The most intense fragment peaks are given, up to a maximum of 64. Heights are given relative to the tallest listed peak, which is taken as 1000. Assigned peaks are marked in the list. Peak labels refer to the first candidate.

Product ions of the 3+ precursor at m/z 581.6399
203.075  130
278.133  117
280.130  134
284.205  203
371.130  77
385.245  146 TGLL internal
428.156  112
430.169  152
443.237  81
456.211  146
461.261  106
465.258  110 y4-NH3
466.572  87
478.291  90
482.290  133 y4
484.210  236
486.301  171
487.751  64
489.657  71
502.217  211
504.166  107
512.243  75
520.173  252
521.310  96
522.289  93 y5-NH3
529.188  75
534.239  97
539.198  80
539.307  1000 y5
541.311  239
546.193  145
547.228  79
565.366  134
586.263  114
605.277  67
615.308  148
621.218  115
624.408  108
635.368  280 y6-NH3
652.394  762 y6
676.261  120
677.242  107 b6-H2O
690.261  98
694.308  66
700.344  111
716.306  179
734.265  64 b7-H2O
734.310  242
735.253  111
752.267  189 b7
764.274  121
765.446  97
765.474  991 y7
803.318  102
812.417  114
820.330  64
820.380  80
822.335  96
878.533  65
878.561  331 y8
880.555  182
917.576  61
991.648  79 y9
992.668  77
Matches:
* MTMDDTGLLLIGGLHR	90%
Formula: C74H127N21O23S2 | Theoretical neutral mass: 1741.8855 Da | Error: +7.1 ppm | Share of listed intensity explained: 41% | Bond coverage: 6 of 15 | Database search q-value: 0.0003 | Residues the ladder does not order: M1-G7, G13-R16

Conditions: The enzyme used for digestion was trypsin.